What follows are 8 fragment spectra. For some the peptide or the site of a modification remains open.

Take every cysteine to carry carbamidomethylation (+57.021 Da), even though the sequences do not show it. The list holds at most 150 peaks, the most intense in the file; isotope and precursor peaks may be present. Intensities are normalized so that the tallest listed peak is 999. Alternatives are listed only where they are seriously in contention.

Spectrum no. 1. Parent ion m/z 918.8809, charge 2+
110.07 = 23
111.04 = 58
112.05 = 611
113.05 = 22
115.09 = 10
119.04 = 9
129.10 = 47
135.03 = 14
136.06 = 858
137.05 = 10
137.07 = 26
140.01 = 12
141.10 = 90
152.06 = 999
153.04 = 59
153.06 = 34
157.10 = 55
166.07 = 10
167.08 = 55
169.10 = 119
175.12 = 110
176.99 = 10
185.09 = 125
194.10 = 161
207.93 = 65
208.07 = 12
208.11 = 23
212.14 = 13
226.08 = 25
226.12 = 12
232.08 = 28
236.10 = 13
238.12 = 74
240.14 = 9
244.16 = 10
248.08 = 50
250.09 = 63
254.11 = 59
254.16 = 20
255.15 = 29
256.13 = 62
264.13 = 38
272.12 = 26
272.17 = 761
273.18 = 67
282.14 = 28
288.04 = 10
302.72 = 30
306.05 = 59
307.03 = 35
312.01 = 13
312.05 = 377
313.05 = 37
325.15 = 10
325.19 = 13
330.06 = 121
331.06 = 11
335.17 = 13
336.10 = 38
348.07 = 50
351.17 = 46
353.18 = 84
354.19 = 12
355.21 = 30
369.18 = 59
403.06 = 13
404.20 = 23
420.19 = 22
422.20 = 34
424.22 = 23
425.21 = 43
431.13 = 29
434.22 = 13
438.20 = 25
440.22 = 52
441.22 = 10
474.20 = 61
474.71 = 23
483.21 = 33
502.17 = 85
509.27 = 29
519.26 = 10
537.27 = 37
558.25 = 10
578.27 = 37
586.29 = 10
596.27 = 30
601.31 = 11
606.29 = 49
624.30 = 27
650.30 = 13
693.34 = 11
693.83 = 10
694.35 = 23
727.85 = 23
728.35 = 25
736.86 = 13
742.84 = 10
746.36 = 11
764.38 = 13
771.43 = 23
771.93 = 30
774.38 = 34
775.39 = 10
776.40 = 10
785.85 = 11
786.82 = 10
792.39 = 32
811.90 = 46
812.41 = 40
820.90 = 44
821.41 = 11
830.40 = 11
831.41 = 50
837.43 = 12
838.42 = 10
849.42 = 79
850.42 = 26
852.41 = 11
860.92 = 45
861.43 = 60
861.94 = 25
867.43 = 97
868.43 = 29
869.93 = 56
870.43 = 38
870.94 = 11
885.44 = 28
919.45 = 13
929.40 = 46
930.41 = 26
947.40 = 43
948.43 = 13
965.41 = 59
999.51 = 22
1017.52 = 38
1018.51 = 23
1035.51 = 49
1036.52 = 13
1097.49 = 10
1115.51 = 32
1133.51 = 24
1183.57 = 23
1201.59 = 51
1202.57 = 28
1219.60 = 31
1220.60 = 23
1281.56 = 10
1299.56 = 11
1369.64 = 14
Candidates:
* APSPSPS(+79.97)PAPPSGSST(+79.97)PR, more likely than not, 65%
* APSPS(+79.97)PSPAPPSGSST(+79.97)PR, less likely, 15%
The site of the modification is ambiguous.
Fragment matches, taking the likeliest candidate:
- 141.10: a2
- 169.10: b2
- 175.12: y1
- 238.12: b3-H2O
- 254.11: internal SPS-H2O
- 254.16: y2-H2O
- 255.15: y2-NH3
- 256.13: b3
- 264.13: internal PSP-H2O
- 272.12: internal SPS
- 272.17: y2
- 273.18: y2 13C
- 282.14: internal PSP
- 325.19: a4
- 335.17: b4-H2O
- 336.10: internal S(+79.97)PA
- 353.18: b4
- 354.19: b4 13C
- 355.21: y3-H3PO4
- 369.18: internal PSPS
- 422.20: b5-H2O
- 434.22: y9-H3PO4++
- 440.22: b5
- 441.22: b5 13C
- 474.20: y9-H2O++
- 474.71: y9-H2O++ 13C
- 483.21: y9++
- 509.27: a6
- 519.26: b6-H2O
- 537.27: b6
- 558.25: y11-H2O++
- 586.29: y6-H3PO4
- 606.29: b7-H3PO4
- 650.30: y13-H3PO4++
- 774.38: b9-H3PO4
- 775.39: b9-H3PO4 13C
- 785.85: y16-H3PO4++
- 867.43: y9-H3PO4
- 868.43: y9-H3PO4 13C
- 947.40: y9-H2O
- 965.41: y9
- 1035.51: y11-H3PO4
- 1036.52: y11-H3PO4 13C
- 1115.51: y11-H2O
- 1133.51: y11
- 1299.56: y13-H3PO4

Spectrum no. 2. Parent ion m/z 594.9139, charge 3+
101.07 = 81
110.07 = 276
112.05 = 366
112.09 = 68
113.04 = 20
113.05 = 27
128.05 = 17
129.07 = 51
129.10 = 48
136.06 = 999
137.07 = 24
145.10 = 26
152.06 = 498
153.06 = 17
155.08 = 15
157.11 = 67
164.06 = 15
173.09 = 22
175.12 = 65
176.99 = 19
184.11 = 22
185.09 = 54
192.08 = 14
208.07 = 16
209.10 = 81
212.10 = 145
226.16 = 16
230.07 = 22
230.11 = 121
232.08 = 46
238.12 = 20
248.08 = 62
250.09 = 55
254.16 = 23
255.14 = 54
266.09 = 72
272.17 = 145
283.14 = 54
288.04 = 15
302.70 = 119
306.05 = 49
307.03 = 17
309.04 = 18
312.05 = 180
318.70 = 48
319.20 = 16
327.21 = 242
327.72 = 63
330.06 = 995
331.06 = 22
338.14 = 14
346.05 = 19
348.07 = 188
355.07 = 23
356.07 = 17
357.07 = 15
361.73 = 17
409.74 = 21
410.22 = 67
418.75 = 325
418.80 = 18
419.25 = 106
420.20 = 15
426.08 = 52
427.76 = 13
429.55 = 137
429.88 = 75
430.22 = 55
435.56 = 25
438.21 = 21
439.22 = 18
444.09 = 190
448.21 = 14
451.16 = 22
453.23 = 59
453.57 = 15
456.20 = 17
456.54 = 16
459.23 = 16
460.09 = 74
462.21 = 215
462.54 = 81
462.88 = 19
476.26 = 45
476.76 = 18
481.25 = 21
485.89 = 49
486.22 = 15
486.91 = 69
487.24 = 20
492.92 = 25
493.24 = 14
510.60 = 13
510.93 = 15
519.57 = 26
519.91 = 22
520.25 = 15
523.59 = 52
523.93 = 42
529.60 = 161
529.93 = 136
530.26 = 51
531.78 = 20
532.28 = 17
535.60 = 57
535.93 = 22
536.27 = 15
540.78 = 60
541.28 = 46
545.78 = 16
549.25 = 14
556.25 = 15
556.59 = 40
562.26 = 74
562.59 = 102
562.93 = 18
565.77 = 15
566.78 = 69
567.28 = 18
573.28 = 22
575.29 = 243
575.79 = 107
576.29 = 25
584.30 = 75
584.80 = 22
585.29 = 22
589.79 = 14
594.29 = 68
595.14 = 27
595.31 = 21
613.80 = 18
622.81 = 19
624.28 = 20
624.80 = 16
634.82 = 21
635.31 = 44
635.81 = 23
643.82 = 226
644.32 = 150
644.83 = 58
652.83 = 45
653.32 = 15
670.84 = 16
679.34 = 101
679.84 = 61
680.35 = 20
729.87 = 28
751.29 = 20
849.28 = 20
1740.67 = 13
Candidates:
* GAT(+79.97)AHSEDGGS(+79.97)PKRPR, more likely than not, 70%
* GATAHS(+79.97)EDGGS(+79.97)PKRPR, less likely, 30%
The site of the modification is ambiguous.
Fragment matches, taking the likeliest candidate:
- 101.07: a2
- 110.07: H immonium
- 112.09: R-NH3 immonium
- 129.07: b2
- 157.11: y1-H2O
- 175.12: y1
- 212.10: b3-H3PO4
- 254.16: y2-H2O
- 255.14: y2-NH3
- 272.17: y2
- 283.14: b4-H3PO4
- 318.70: y5-NH3++
- 319.20: y5-NH3++ 13C
- 327.21: y5++
- 327.72: y5++ 13C
- 361.73: y6-H3PO4++
- 418.75: y8-H3PO4++
- 419.25: y8-H3PO4++ 13C
- 420.20: b5-H3PO4
- 476.26: y9-H3PO4++
- 476.76: y9-H3PO4++ 13C
- 540.78: y10-H3PO4++
- 541.28: y10-H3PO4++ 13C
- 549.25: internal S(+79.97)PKR
- 562.26: precursor-H3PO4+++
- 562.59: precursor-H3PO4+++ 13C
- 562.93: precursor-H3PO4+++ 13C2
- 584.30: y11-H3PO4++
- 584.80: y11-H3PO4++ 13C
- 624.28: y11-H2O++
- 652.83: y12-H3PO4++
- 849.28: b8

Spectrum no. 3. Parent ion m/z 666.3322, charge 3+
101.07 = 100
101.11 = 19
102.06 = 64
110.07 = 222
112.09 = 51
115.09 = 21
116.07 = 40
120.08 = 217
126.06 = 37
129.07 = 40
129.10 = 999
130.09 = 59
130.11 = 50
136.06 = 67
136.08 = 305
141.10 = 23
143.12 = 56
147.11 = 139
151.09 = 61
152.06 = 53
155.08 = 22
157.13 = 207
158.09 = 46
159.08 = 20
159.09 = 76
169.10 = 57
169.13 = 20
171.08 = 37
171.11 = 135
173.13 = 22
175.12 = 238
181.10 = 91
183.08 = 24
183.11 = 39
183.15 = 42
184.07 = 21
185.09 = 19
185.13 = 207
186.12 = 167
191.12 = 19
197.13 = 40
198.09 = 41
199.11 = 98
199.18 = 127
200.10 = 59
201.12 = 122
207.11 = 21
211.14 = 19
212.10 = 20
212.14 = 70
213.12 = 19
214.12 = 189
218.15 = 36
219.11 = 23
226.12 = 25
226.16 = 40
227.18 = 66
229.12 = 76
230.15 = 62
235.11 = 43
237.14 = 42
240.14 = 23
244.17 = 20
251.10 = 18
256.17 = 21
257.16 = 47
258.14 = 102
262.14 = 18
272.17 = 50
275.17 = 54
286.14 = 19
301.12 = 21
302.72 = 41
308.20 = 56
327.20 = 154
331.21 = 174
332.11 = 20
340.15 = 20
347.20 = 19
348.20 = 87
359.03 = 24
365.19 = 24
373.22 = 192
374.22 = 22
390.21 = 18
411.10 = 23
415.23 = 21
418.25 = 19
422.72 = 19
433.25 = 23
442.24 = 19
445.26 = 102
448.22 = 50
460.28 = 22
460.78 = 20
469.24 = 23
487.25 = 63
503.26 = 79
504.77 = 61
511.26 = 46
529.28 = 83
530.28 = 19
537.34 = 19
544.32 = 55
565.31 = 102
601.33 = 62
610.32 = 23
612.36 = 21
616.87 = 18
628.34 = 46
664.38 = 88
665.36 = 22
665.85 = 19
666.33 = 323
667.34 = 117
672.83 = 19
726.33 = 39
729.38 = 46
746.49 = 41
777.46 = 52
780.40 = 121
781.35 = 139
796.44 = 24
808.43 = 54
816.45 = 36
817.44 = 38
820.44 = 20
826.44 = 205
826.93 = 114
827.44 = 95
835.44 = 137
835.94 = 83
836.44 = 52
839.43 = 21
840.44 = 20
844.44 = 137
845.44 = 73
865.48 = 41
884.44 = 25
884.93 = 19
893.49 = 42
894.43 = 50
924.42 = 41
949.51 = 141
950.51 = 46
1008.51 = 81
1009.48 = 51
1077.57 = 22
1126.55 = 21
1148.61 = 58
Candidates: unknown

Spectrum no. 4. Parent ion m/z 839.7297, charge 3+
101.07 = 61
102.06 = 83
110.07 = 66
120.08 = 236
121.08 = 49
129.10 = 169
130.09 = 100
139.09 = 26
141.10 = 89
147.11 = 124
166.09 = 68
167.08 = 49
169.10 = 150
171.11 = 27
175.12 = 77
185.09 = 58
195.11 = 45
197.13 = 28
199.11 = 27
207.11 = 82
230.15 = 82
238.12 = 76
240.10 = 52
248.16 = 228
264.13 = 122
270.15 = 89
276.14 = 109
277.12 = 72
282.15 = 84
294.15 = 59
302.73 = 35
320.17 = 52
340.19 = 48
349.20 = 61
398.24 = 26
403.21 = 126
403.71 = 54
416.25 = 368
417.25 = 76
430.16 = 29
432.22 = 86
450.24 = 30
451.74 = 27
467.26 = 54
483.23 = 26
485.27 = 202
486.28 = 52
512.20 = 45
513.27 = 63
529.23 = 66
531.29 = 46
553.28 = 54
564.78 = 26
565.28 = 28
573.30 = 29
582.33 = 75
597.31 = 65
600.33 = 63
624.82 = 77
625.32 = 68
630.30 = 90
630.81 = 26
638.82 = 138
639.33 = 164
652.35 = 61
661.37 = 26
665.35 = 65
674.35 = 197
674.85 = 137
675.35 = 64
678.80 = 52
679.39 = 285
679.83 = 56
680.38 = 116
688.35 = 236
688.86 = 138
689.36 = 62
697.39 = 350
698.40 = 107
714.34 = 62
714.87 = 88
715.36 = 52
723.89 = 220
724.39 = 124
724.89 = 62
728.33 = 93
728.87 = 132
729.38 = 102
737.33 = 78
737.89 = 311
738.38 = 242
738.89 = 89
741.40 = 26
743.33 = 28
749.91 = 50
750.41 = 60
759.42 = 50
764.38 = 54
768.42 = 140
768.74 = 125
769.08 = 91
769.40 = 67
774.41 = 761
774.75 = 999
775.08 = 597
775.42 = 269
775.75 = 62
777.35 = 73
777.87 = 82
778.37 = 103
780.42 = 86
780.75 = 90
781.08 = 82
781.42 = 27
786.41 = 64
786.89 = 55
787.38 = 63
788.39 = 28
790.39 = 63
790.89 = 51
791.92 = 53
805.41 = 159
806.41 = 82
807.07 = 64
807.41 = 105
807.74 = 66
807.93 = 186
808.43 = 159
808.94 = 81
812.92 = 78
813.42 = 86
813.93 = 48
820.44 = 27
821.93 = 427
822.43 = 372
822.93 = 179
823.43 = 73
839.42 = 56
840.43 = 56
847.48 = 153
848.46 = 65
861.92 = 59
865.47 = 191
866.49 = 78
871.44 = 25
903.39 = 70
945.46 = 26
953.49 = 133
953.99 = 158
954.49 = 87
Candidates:
* AGS(+79.97)RERPS(+79.97)PPAGMVVPAPPSPATK, about even, 40%
* AGSRERPS(+79.97)PPAGMVVPAPPS(+79.97)PATK, less likely, 35%
* AGS(+79.97)RERPSPPAGMVVPAPPS(+79.97)PATK, less likely, 15%
The site of the modification is ambiguous.
Fragment matches, taking the likeliest candidate:
- 101.07: a2
- 102.06: E immonium
- 129.10: y1-H2O
- 130.09: y1-NH3
- 147.11: y1
- 230.15: y2-H2O
- 248.16: y2
- 264.13: internal PPS-H2O
- 270.15: internal PAT
- 282.15: internal PPS
- 320.17: b6-H3PO4++
- 340.19: y7-H2O++
- 349.20: y7++
- 398.24: y4-H2O
- 416.25: y4
- 417.25: y4 13C
- 450.24: internal PAPPS
- 483.23: b5-H3PO4
- 485.27: y5-H2O
- 486.28: y5-H2O 13C
- 553.28: internal PPAGMV
- 582.33: y6-H2O
- 600.33: y6
- 639.33: b6-H3PO4
- 678.80: b13-H3PO4++
- 679.39: y7-H2O
- 680.38: y7-H2O 13C
- 697.39: y7
- 698.40: y7 13C
- 728.33: b14-H3PO4++
- 749.91: y16-H2O++
- 750.41: y8-H2O
- 768.42: y8
- 777.87: b15-H3PO4++
- 778.37: b15-H3PO4++ 13C
- 807.07: precursor-H3PO4+++
- 807.41: precursor-H3PO4+++ 13C
- 807.74: precursor-H3PO4+++ 13C2
- 847.48: y9-H2O
- 848.46: y9-NH3
- 861.92: b17-H3PO4++
- 865.47: y9
- 866.49: y9 13C
- 903.39: b8-H3PO4

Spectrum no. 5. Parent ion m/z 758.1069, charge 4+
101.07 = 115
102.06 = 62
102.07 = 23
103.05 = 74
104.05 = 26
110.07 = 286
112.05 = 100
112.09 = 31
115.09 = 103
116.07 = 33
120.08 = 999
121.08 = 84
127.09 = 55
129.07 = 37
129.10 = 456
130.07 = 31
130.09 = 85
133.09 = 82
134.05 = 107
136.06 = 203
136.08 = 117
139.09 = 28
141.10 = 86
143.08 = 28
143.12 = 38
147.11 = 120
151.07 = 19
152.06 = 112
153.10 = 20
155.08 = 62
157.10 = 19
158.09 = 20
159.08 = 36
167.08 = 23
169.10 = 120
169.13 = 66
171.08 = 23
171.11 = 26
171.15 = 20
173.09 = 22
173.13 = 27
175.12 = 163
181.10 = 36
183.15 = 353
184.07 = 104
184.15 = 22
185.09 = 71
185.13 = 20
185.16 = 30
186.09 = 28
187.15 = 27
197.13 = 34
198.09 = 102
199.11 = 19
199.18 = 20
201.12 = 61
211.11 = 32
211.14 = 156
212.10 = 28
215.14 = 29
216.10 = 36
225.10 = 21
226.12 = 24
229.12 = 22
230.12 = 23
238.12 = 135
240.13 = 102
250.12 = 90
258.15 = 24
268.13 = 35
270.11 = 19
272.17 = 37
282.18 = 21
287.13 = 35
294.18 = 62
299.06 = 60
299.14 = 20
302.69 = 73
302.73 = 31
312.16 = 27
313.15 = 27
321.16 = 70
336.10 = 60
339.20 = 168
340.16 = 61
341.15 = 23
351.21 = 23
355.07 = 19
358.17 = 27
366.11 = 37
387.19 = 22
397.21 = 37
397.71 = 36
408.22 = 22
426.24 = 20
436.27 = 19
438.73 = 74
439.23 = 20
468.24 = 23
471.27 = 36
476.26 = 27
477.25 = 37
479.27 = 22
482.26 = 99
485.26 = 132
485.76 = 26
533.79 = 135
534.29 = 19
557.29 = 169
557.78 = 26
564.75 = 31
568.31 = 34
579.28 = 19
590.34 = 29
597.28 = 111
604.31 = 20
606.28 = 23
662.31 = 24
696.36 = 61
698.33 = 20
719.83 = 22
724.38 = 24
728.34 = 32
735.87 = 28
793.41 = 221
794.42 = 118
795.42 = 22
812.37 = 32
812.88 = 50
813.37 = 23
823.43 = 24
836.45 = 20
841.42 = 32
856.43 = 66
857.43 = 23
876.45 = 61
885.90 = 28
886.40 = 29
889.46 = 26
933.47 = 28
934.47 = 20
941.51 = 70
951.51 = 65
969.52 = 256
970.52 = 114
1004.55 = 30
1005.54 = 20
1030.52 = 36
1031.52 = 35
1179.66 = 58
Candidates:
* KLGHSEFGLPIQSAAPST(+79.97)PGT(+79.97)PVDSTFK, about even, 45%
* KLGHSEFGLPIQSAAPS(+79.97)TPGT(+79.97)PVDSTFK, less likely, 30%
* KLGHSEFGLPIQS(+79.97)AAPSTPGT(+79.97)PVDSTFK, less likely, 20%
The site of the modification is ambiguous.
Fragment matches, taking the likeliest candidate:
- 101.07: Q immonium
- 102.06: E immonium
- 110.07: H immonium
- 120.08: F immonium
- 121.08: F immonium 13C
- 129.10: y1-H2O
- 130.09: y1-NH3
- 141.10: b3-H2O++
- 147.11: y1
- 212.10: internal SAA-H2O
- 230.12: internal SAA
- 240.13: internal AAP
- 282.18: b3-NH3
- 287.13: internal QSA
- 294.18: y2
- 312.16: internal PVD
- 336.10: internal T(+79.97)PG
- 339.20: internal PIQ
- 340.16: y6-NH3++
- 358.17: internal QSAA
- 366.11: internal PST(+79.97)
- 397.21: y7++
- 397.71: y7++ 13C
- 426.24: internal PIQS
- 436.27: b4
- 438.73: y8-H3PO4++
- 439.23: y8-H3PO4++ 13C
- 476.26: b9-H2O++
- 482.26: y4
- 485.26: b9++
- 485.76: b9++ 13C
- 533.79: b10++
- 534.29: b10++ 13C
- 564.75: y10++
- 568.31: internal PIQSAA
- 579.28: y5-H2O
- 590.34: b11++
- 597.28: y5
- 606.28: y11-H3PO4++
- 696.36: y6
- 793.41: y7
- 794.42: y7 13C
- 795.42: y7 13C2
- 856.43: b8
- 857.43: b8 13C
- 876.45: y8-H3PO4
- 933.47: y9-H3PO4
- 934.47: y9-H3PO4 13C
- 941.51: a9
- 951.51: b9-H2O
- 969.52: b9
- 970.52: b9 13C
- 1030.52: y10-H3PO4
- 1031.52: y10-H3PO4 13C
- 1179.66: b11

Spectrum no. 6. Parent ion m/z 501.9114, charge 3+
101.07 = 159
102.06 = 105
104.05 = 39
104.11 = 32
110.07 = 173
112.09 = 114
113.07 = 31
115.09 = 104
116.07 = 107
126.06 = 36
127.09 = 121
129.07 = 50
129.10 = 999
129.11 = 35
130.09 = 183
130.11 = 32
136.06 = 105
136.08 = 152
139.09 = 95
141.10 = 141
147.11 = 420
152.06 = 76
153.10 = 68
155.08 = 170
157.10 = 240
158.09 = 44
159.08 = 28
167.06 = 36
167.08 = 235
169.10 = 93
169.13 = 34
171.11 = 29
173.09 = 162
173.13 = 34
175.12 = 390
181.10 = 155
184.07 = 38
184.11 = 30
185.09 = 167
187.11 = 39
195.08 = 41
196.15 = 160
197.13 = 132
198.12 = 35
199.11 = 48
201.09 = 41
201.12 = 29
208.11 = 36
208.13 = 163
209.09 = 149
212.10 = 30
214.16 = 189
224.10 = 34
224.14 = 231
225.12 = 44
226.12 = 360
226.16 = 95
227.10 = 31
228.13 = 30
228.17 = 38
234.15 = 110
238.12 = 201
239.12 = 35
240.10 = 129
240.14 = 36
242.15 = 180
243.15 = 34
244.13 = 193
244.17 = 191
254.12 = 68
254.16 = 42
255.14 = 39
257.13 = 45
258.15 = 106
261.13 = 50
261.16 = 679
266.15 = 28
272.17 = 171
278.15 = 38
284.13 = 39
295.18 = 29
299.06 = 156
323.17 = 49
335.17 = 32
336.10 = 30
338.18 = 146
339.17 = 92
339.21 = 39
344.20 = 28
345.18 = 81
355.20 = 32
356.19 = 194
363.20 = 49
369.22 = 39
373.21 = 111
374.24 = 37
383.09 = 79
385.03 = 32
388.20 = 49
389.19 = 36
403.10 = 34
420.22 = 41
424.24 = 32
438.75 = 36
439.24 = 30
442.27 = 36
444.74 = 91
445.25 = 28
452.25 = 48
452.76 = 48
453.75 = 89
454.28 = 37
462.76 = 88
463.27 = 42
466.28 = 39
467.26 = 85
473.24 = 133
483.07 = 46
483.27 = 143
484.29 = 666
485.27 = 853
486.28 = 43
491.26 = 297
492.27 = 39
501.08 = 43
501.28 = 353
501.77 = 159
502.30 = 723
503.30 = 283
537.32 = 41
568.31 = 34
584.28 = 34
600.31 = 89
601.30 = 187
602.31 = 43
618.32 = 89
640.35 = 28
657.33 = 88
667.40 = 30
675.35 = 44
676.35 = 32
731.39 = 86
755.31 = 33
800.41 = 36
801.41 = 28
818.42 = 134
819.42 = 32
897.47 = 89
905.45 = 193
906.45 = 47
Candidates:
* GPVS(+79.97)PAPSIQQQSK, highly likely, 95%
Chemical formula: C61H103N18O24P
Matched intensity: 24%
Cleavages seen: 7 of 13
Fragment matches:
- 101.07: Q immonium
- 127.09: a2
- 129.10: y1-H2O
- 130.09: y1-NH3
- 130.11: y1-H2O 13C
- 147.11: y1
- 155.08: b2
- 173.09: y3-NH3++
- 226.16: a3
- 234.15: y2
- 254.16: b3
- 323.17: b4-H3PO4
- 344.20: y3-H2O
- 345.18: y3-NH3
- 420.22: b5-H3PO4
- 473.24: y4-NH3
- 491.26: b6-H3PO4
- 492.27: b6-H3PO4 13C
- 600.31: y5-H2O
- 601.30: y5-NH3
- 602.31: y5-NH3 13C
- 618.32: y5
- 675.35: y12++
- 731.39: y6
- 755.31: b8-H2O
- 800.41: y7-H2O
- 801.41: y7-H2O 13C
- 818.42: y7
- 819.42: y7 13C
- 897.47: y8-H2O

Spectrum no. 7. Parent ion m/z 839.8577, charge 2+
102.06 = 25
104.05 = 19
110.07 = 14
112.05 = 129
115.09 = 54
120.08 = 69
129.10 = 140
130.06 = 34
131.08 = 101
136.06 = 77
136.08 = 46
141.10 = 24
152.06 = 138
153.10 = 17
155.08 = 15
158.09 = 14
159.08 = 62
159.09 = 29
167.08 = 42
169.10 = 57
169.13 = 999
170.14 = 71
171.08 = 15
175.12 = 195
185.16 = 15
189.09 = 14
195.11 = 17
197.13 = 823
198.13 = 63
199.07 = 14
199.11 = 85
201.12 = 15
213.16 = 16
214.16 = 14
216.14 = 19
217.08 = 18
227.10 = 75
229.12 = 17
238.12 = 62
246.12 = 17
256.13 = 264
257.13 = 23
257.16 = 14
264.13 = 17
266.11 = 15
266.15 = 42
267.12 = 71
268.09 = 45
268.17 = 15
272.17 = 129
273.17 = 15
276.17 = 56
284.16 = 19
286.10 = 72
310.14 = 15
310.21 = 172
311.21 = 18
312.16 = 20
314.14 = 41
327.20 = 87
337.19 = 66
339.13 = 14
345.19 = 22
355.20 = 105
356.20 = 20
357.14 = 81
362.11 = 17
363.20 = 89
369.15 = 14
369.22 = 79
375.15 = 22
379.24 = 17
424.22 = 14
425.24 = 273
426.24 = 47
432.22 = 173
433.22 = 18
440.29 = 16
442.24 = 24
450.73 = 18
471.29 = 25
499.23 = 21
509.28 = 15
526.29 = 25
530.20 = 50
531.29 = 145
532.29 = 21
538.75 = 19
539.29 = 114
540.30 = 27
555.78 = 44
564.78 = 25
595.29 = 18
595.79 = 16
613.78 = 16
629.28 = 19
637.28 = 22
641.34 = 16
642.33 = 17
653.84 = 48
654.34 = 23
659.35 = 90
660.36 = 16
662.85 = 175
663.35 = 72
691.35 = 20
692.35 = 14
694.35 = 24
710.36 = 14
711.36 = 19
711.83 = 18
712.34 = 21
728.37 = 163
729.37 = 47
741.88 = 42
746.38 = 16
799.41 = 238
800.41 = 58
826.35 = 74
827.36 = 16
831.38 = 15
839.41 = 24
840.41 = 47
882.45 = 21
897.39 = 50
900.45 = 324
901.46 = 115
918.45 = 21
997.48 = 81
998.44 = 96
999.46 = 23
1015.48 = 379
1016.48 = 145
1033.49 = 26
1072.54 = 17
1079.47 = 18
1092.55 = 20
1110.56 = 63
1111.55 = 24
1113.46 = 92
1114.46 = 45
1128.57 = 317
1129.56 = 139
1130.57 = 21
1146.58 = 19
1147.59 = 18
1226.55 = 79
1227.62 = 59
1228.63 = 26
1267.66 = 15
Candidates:
* SAPVLDTAS(+79.97)QVS(+79.97)STR, about even, 50%
* SAPVLDT(+79.97)ASQVS(+79.97)STR, less likely, 30%
* SAPVLDTAS(+79.97)QVSS(+79.97)TR, less likely, 10%
* SAPVLDT(+79.97)ASQVSS(+79.97)TR, less likely, 5%
The site of the modification is ambiguous.
Fragment matches, taking the likeliest candidate:
- 131.08: a2
- 158.09: y1-NH3
- 159.08: b2
- 175.12: y1
- 238.12: b3-H2O
- 256.13: b3
- 257.13: b3 13C
- 268.17: internal APV
- 276.17: y2
- 310.21: internal PVL
- 311.21: internal PVL 13C
- 327.20: a4
- 337.19: b4-H2O
- 345.19: y3-H2O
- 355.20: b4
- 356.20: b4 13C
- 363.20: y3
- 425.24: internal PVLD
- 426.24: internal PVLD 13C
- 432.22: y4-H3PO4
- 526.29: internal PVLDT
- 530.20: y4
- 531.29: y5-H3PO4
- 532.29: y5-H3PO4 13C
- 613.78: y11-H3PO4++
- 629.28: y5
- 659.35: y6-H3PO4
- 660.36: y6-H3PO4 13C
- 711.83: y13-H3PO4++
- 712.34: y13-H3PO4++ 13C
- 826.35: y7-H3PO4
- 827.36: y7-H3PO4 13C
- 897.39: y8-H3PO4
- 998.44: y9-H3PO4
- 999.46: y9-H3PO4 13C
- 1113.46: y10-H3PO4
- 1114.46: y10-H3PO4 13C
- 1226.55: y11-H3PO4

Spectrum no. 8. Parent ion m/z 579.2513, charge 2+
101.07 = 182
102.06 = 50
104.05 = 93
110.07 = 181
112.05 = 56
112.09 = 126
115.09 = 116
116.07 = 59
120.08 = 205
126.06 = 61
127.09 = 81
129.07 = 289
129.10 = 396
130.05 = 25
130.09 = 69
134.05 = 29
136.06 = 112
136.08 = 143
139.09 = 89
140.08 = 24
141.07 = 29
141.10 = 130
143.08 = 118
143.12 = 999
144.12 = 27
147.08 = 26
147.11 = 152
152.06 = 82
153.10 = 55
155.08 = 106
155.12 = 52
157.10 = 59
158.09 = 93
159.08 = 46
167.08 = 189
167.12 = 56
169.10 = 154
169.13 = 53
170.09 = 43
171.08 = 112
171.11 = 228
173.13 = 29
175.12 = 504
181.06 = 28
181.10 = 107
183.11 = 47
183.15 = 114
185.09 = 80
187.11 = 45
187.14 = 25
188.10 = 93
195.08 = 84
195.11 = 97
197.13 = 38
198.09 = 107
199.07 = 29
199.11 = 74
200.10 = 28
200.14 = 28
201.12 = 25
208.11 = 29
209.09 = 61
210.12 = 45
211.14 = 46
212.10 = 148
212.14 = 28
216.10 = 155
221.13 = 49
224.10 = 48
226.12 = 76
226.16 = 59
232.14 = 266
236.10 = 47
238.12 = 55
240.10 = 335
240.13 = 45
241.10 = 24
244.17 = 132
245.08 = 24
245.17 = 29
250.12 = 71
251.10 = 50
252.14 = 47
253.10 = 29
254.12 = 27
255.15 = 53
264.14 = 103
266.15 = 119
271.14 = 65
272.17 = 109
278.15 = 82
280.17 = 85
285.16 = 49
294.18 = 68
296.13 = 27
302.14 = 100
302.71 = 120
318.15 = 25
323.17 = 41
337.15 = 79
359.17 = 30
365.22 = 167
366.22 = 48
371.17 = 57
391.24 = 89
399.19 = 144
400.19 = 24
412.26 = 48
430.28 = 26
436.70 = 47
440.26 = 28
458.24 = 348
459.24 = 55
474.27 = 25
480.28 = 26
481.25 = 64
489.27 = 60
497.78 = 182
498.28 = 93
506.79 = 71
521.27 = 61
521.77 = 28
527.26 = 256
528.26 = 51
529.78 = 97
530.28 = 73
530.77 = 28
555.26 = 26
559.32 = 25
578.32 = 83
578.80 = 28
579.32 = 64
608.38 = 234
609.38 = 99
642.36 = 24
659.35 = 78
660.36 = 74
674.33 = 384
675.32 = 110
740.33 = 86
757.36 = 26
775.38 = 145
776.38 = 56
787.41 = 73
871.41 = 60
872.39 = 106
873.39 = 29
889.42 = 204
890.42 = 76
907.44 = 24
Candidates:
* GINTFS(+79.97)PEGR, almost certain, 99%
Chemical formula: C46H73N14O19P
Matched intensity: 31%
Cleavages seen: 5 of 9
Fragment matches:
- 102.06: E immonium
- 112.09: R-NH3 immonium
- 120.08: F immonium
- 143.12: a2
- 144.12: a2 13C
- 153.10: b2-H2O
- 158.09: y1-NH3
- 171.11: b2
- 175.12: y1
- 232.14: y2
- 264.14: y5-H3PO4++
- 285.16: b3
- 458.24: y4
- 459.24: y4 13C
- 527.26: y5-H3PO4
- 528.26: y5-H3PO4 13C
- 674.33: y6-H3PO4
- 675.32: y6-H3PO4 13C
- 775.38: y7-H3PO4
- 776.38: y7-H3PO4 13C
- 889.42: y8-H3PO4
- 890.42: y8-H3PO4 13C

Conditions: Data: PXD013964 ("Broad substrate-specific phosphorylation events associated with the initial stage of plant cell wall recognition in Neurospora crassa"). This sample is of Neurospora crassa origin. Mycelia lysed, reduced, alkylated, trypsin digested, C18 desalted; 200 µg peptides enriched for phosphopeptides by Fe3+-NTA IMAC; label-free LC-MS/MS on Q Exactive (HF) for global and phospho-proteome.